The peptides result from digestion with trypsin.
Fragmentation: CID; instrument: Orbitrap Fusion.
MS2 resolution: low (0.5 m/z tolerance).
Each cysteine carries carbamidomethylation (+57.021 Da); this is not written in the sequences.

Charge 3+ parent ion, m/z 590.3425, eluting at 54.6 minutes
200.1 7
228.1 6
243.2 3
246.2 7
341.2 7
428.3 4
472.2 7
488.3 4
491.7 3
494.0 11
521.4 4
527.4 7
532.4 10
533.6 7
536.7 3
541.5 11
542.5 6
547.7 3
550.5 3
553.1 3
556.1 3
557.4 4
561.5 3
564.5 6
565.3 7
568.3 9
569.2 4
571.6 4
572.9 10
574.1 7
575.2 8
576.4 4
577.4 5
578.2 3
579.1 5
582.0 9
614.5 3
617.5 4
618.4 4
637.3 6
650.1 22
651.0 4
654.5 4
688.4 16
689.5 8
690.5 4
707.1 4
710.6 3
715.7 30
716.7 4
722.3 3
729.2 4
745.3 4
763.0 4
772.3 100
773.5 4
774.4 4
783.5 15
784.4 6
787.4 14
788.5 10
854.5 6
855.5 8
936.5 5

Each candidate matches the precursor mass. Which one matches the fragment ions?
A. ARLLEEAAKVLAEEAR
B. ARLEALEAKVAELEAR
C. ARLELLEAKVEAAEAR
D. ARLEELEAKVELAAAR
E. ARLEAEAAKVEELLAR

The peptide is ARLEALEAKVAELEAR (B). Matched b and y ions: 11 for A, 16 for B, 5 for C, 5 for D and 8 for E.

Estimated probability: 0.99
Peak assignments: y2 = 246.2; y4 = 488.3; y6 = 688.4; y7 = 787.4; y9^2+ = 494.0; b3 = 341.2; b6 = 654.5; b7 = 783.5; b8 = 854.5; b10^2+ = 541.5; b6-NH3 = 637.3; b10-H2O^2+ or b15^3+ = 532.4; b11-NH3^2+ or b11-H2O^2+ = 568.3; y6 M+1 = 689.5; b7 M+1 = 784.4